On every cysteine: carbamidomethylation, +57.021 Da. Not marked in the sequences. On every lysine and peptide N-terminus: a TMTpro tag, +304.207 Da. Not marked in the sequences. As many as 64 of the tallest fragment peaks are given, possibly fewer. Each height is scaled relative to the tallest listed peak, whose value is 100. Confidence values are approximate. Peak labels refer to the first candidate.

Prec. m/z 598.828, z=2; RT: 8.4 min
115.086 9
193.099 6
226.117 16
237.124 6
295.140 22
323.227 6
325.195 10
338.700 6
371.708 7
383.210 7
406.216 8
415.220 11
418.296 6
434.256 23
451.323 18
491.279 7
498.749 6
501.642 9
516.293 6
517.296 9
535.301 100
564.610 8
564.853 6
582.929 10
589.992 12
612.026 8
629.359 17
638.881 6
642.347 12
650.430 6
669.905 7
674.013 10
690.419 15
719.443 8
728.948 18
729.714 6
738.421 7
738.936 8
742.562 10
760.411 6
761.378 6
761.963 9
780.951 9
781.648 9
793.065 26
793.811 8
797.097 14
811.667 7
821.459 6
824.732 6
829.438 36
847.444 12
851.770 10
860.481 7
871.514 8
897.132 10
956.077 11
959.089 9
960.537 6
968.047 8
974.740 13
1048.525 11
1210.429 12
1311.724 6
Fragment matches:
- 237.12: y2
- 434.26: b1
- 535.30: b2
- 760.41: b4
- 847.44: b5
- 960.54: b6
- 517.30: b2-H2O
- 829.44: b5-H2O
ID: ETPQSLAF
Confidence: 98%
Chemical formula: C48[13C]7H86N10[15N]2O17
Calculated monoisotopic mass: 1195.6409 Da
Share of listed intensity explained: 27%
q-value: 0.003
Protein match: Tight junction protein 2 (TJP2, Q9UDY2)
Taxon: Homo sapiens
Specificity: one end was not made by the enzyme
Order not shown by the fragments: P3-Q4, A7-F8

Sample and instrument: Source species: Homo sapiens. The sample: run type: fraction series; material: spinal cord tissue; extract: high-pH reversed-phase peptide fraction; fraction: 62. Proteins were cut into peptides with trypsin. Fragmentation by HCD; spectra measured on Orbitrap Astral.